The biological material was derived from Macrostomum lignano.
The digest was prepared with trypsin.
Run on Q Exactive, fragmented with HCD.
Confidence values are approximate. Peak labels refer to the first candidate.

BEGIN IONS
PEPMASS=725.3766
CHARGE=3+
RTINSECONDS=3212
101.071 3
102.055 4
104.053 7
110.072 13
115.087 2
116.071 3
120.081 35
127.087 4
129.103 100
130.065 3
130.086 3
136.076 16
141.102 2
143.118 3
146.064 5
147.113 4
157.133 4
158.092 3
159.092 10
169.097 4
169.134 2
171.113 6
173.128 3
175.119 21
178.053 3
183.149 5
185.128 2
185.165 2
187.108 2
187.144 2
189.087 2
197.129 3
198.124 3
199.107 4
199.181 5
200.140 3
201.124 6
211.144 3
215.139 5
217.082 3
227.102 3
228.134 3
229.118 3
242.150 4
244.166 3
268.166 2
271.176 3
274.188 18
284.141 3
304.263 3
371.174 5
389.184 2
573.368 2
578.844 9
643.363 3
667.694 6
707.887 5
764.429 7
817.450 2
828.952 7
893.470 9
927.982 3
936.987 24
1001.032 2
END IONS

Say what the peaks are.
102.06 imm(E), 104.05 imm(M), 146.06 a1, 158.09 y1-NH3, 175.12 y1, 271.18 y2-NH3, 284.14 b2-H2O, 371.17 b3-H2O, 389.18 b3, 573.37 y5, 578.84 y10++, 643.36 y11++, 667.69 y17+++, 707.89 y12++, 764.43 y13++, 828.95 y14++, 893.47 y15++, 927.98 y16-H2O++, 936.99 y16++, 1001.03 y17++

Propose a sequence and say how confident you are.
1. [Acetyl]-MKSEEIEEARENIATLLR	99%